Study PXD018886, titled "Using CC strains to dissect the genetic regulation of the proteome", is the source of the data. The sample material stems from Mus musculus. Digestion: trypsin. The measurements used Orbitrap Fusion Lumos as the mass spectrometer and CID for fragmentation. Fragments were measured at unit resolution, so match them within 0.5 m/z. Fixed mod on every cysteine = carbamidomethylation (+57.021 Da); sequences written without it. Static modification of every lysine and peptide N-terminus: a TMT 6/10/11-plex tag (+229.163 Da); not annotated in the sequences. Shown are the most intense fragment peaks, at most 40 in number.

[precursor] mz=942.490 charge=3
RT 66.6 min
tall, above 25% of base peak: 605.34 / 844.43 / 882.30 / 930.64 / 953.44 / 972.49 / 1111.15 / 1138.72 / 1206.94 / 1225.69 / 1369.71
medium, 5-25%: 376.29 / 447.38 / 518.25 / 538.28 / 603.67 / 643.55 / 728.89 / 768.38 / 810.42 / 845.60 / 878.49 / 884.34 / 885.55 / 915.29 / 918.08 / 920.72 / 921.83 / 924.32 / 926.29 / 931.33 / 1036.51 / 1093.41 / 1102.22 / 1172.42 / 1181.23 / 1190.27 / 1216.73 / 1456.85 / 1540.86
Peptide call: ILM[Oxidation]TSSASGIYGNFGQANYSAAK (near certain)
PTMs: oxidation on M3
Molecular formula: C119[13C]8H199N29[15N]2O39S
Monoisotopic mass: 2824.4471 Da
Intensity explained: 79%
Bonds covered: 14 of 22
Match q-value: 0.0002
Protein match: Peroxisomal multifunctional enzyme type 2 (Hsd17b4, P51660)
Peak identities: 1111.15 (b19^2), 844.43 (b14^2), 972.49 (b17^2), 1206.94 (b10), 882.30 (y6), 605.34 (y4), 1138.72 (y9), 1225.69 (b22^2), 953.44 (y7), 1369.71 (b11), 376.29 (y1), 810.42 (y13^2), 447.38 (y2), 768.38 (y5), 728.89 (y12^2), 1181.23 (b21-H2O^2), 1093.41 (b9), 1102.22 (b19-H2O^2), 1540.86 (b13), 518.25 (y3), 1456.85 (y12), 643.55 (y10^2), 1190.27 (b21^2), 1036.51 (b8), 1216.73 (b22-H2O^2), 878.49 (b6)